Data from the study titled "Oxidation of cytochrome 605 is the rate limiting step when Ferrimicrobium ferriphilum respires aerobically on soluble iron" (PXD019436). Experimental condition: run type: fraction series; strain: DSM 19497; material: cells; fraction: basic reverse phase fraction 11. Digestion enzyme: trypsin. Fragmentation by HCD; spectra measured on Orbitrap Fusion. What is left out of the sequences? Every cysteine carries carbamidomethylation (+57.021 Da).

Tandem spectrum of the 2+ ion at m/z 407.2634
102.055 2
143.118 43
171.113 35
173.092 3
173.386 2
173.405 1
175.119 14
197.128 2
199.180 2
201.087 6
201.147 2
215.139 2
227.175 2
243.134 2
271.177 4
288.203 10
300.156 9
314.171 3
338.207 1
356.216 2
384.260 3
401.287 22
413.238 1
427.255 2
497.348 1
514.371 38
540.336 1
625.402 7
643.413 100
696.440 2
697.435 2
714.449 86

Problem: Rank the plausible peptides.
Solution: VAELLIR
Confidence in the match: 0.99
Alternatives: n/a

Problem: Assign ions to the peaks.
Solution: y1 = 175.119, y2 = 288.203, y3 = 401.287, y4 = 514.371, y5 = 643.413, y6 = 714.449, b2 = 171.113, b3 = 300.156, b4 = 413.238, y2-17 = 271.177, y3-17 = 384.260, y4-17 = 497.348, y5-18 = 625.402, y6-18 = 696.440, a2 = 143.118, internal-AE-28 = 173.092, internal-LL-28 = 199.180, internal-AE = 201.087, internal-EL-28 = 215.139, internal-LL = 227.175, internal-EL = 243.134, internal-AEL = 314.171, internal-ELL-18 = 338.207, internal-ELL = 356.216, internal-AELL = 427.255, immonium E = 102.055

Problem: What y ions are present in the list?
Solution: y1, y2, y3, y4, y5 and y6.